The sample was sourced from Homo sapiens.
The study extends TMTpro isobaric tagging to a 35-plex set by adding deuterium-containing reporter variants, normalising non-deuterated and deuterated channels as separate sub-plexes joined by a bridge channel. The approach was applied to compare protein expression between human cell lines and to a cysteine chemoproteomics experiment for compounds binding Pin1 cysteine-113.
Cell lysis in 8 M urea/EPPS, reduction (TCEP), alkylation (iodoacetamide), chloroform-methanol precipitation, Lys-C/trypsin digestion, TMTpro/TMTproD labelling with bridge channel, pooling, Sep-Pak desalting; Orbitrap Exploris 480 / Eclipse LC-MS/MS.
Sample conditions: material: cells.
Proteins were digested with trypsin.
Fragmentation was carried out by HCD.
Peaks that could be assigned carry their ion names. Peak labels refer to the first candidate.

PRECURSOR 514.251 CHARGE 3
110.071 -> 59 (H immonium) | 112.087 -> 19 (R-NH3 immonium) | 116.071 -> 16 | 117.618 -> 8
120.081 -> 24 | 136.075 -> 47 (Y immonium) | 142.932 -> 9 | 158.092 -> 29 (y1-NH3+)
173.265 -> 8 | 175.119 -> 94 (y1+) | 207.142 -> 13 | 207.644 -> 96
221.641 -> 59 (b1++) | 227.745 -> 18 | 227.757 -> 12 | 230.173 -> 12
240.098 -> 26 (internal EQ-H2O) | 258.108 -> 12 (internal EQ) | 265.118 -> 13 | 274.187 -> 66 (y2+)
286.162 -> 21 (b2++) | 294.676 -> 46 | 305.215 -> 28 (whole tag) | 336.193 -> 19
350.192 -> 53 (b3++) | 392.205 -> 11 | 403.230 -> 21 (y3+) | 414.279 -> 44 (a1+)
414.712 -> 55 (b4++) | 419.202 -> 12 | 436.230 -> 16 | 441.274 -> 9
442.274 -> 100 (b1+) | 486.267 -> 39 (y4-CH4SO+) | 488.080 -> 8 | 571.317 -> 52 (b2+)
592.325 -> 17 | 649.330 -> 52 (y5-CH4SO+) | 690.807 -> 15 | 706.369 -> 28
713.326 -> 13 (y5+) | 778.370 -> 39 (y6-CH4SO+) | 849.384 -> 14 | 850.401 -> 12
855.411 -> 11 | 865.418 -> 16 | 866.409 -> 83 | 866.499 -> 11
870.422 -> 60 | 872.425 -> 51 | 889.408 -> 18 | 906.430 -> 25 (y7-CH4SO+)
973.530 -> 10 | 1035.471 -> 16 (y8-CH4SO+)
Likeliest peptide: (tmtpro)-HEQEYM(ox)EVR [high]
Calculated monoisotopic mass: 1539.7312 Da
Bonds covered: 7 of 8
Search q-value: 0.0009
Observed mass: 1539.731 Da